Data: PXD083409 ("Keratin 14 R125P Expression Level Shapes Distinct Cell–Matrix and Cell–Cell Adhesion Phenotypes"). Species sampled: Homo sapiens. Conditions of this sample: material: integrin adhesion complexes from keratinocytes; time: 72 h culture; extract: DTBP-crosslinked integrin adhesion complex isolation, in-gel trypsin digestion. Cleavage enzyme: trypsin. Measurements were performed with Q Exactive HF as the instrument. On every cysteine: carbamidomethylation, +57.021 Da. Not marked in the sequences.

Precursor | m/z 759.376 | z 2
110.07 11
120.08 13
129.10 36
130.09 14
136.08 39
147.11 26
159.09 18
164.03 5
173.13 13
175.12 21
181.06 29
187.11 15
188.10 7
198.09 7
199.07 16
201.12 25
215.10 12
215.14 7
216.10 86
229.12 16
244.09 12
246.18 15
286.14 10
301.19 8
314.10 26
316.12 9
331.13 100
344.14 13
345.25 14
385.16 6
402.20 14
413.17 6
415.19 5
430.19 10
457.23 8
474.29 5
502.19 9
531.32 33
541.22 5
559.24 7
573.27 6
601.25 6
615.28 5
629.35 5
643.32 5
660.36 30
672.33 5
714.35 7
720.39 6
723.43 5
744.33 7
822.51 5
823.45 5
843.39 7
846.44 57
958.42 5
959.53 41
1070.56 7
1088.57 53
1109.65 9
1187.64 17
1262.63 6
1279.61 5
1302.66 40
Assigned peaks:
147.11  y1
246.18  y2
345.25  y3
474.29  y4
531.32  y5
660.36  y6
846.44  y7
959.53  y8
1088.57  y9
1187.64  y10
1302.66  y11
216.10  b2
331.13  b3
430.19  b4
559.24  b5
129.10  y1-H2O
130.09  y1-NH3
1070.56  y9-H2O
643.32  y11-NH3 2+
198.09  b2-H2O
199.07  b2-NH3
314.10  b3-NH3
413.17  b4-NH3
188.10  a2
402.20  a4
187.11  int. DV-CO
201.12  int. VE-CO
215.10  int. DV
229.12  int. VE
244.09  int. QD
286.14  int. GEV
457.23  int. DVEL
159.09  imm(W)
Shortlist: {"SQDVELWEGEVVK": "99%"}
Modified residues: none; Molecular formula: C67H104N16O24; Intensity explained: 73%; Bonds covered: 11 of 12; Taxon: Homo sapiens; Order not shown by the fragments: S1-Q2